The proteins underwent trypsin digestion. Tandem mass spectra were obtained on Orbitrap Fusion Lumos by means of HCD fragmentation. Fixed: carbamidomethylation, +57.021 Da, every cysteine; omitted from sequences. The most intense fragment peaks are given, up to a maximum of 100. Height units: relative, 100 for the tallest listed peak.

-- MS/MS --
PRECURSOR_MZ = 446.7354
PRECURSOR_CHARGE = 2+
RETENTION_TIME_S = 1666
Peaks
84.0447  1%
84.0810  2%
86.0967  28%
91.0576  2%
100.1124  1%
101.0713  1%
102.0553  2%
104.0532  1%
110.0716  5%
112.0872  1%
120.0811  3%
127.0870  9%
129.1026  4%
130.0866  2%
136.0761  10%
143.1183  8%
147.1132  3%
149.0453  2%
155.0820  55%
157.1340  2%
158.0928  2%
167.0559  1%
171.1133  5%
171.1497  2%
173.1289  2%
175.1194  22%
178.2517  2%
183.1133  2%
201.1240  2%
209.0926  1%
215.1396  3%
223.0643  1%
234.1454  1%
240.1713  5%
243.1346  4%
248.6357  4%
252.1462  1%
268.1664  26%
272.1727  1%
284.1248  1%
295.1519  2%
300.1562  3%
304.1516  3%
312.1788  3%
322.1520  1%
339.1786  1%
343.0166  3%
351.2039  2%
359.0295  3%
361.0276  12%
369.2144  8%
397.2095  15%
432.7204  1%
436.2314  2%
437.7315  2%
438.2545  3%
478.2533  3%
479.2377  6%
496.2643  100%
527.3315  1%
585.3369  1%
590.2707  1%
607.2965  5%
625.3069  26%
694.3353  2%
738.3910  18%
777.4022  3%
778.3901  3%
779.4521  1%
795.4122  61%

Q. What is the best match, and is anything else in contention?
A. {"PGLEPSHR": "99%"}

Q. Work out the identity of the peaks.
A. 175.12 [y1+], 312.18 [y2+], 496.26 [y4+], 248.64 [y4++], 625.31 [y5+], 738.39 [y6+], 795.41 [y7+], 155.08 [b2+], 268.17 [b3+], 397.21 [b4+], 158.09 [y1-NH3+], 295.15 [y2-NH3+], 478.25 [y4-H2O+], 479.24 [y4-NH3+], 607.30 [y5-H2O+], 304.15 [y5-H2O++], 777.40 [y7-H2O+], 778.39 [y7-NH3+], 127.09 [a2+], 240.17 [a3+], 369.21 [a4+], 437.73 [precursor-H2O++], 143.12 [int. GL-CO], 171.11 [int. GL], 215.14 [int. LE-CO], 243.13 [int. LE], 300.16 [int. GLE], 322.15 [int. PSH], 84.04 [imm E-H2O], 86.10 [imm L/I], 102.06 [imm E], 110.07 [imm H], 112.09 [imm R-NH3]

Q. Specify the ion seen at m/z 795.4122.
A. The annotation at m/z 795.4122 is y7+, which stands for the last 7 residues (GLEPSHR), charge 1+.

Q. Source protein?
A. Acyl-CoA dehydrogenase family member 10 (ACAD10, Q6JQN1), residues 377 to 384.